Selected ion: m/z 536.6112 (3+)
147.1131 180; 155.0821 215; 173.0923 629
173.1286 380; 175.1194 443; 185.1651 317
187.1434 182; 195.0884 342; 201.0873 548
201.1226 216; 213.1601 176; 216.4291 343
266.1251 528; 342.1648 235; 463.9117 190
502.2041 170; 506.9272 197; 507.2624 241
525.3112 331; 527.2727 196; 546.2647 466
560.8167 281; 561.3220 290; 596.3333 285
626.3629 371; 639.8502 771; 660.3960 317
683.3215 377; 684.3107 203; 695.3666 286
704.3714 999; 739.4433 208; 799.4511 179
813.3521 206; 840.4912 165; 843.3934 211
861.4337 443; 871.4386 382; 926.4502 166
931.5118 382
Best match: AEESAAHLPEEIRR
Confidence in the match: strong, 90%
Next best: none
Formula: C67H110N22O24; Mass error: +3.4 ppm; Cleavages seen: 6 of 13; Observed mass: 1606.812 Da; Stretches of unproven order: A1-E2, A6-L8, P9-R13
Annotated peaks: y12^2+ at 704.3714; y11^2+ at 639.8502; a2 at 173.0923; b2 at 201.0873; y1 at 175.1194; y9^2+ isotope at 561.3220; y12-H2O^2+ at 695.3666; y10^2+ at 596.3333; y9^2+ at 560.8167; y6 at 799.4511
Likely interfering peptide: HQAFEAELHANADR (3+, m/z 536.93): b2 at 266.1251; y5 at 546.2647; y6 at 683.3215; b6 at 684.3107; b7 at 813.3521

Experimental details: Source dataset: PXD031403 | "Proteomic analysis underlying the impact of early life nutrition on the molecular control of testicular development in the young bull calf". The sample was obtained from Bos taurus. Conditions of this sample: material: testes parenchyma. The protease here was trypsin. Run on Q Exactive, fragmented with HCD.